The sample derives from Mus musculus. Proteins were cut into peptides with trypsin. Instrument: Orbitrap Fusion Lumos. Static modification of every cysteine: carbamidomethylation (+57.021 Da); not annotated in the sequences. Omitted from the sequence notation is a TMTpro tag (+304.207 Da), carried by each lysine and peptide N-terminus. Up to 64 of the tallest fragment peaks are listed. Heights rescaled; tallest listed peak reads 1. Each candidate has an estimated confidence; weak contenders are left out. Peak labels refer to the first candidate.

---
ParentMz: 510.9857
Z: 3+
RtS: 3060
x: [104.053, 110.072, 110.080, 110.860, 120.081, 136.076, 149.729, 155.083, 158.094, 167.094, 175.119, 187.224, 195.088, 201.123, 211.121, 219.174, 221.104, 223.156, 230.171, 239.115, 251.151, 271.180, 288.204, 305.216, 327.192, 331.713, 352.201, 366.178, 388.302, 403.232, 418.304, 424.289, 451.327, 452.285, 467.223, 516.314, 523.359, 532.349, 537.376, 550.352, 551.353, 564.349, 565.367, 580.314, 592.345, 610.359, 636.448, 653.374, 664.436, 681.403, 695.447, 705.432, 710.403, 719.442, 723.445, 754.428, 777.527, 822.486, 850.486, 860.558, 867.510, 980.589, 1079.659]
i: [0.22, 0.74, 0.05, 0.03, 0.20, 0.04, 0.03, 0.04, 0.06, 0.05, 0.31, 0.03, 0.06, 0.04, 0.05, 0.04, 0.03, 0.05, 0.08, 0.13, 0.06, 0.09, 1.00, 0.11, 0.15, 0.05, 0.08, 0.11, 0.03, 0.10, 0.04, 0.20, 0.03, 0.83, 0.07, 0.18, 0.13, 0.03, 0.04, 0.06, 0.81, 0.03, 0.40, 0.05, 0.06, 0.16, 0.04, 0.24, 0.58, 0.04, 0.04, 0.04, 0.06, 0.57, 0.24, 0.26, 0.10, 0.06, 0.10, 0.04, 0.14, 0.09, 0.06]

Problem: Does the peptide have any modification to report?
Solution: The answer is no.

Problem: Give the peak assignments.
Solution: 175.119: y1+; 288.204: y2+; 403.232: y3+; 516.314: y4+; 653.374: y5+; 327.192: y5++; 754.428: y6+; 867.510: y7+; 980.589: y8+; 1079.659: y9+; 452.285: b1+; 551.353: b2+; 664.436: b3+; 777.527: b4+; 158.094: y1-NH3+; 271.180: y2-NH3+; 850.486: y7-NH3+; 860.558: b5-H2O+; 424.289: a1+; 523.359: a2+; 636.448: a3+; 211.121: int TH-CO; 221.104: int TH-H2O; 223.156: int HL-CO; 239.115: int TH; 251.151: int HL; 352.201: int LTH; 366.178: int HLD; 467.223: int THLD; 110.072: immonium H; 120.081: immonium F; 305.216: cleaved tag

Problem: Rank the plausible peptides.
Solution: FVLLTHLDLR
Match probability: 99%

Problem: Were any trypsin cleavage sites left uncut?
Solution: Missed cleavages: none.

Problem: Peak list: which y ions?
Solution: y1, y2, y3, y4, y5, y6, y7, y8 and y9.

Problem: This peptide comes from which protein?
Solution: SLIT and NTRK-like protein 2 (Slitrk2, Q810C0), residues 180 to 189.